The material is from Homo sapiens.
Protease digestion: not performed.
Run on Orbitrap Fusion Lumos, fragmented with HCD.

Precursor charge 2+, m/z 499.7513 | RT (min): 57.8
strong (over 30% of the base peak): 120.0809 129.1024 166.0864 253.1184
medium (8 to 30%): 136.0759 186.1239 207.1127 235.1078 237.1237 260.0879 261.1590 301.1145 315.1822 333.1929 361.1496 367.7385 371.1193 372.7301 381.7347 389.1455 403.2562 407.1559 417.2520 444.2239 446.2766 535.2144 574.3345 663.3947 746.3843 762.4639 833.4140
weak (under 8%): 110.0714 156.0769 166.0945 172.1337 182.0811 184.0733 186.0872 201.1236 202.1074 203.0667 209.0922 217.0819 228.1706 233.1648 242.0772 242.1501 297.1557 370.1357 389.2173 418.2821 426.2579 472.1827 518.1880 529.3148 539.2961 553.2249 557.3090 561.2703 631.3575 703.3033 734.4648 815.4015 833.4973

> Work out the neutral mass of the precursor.
Using (m/z − 1.00728) × 2, the mass is 997.488 Da.

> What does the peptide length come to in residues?
9 amino acid residues.

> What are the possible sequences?
1. GKFLQGDSF	very strong, 99%

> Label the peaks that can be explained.
120.0809 F immonium, 166.0864 y_1, 186.0872 internal QG, 186.1239 b_2, 203.0667 internal DS, 233.1648 internal FL-CO, 235.1078 y_2-H2O, 242.0772 internal GDS-H2O, 242.1501 internal LQ, 253.1184 y_2, 260.0879 internal GDS, 261.1590 internal FL, 301.1145 internal QGD, 315.1822 b_3-H2O, 333.1929 b_3, 389.2173 internal FLQ, 407.1559 y_4-H2O, 418.2821 a_4, 446.2766 b_4, 535.2144 y_5-H2O, 553.2249 y_5, 557.3090 b_5-NH3, 574.3345 b_5, 631.3575 b_6, 746.3843 b_7, 815.4015 b_8-H2O, 833.4140 b_8

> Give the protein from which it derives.
Nucleolar complex protein 3 homolog (NOC3L, Q8WTT2), residues 759 to 767.

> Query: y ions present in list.
y1, y2 and y5.

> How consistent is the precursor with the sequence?
The calculated m/z comes out at 499.7507, for an error of +1.2 ppm.

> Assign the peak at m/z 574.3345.
The signal at m/z 574.3345 corresponds to b_5, namely the first 5 residues (GKFLQ), charge 1+.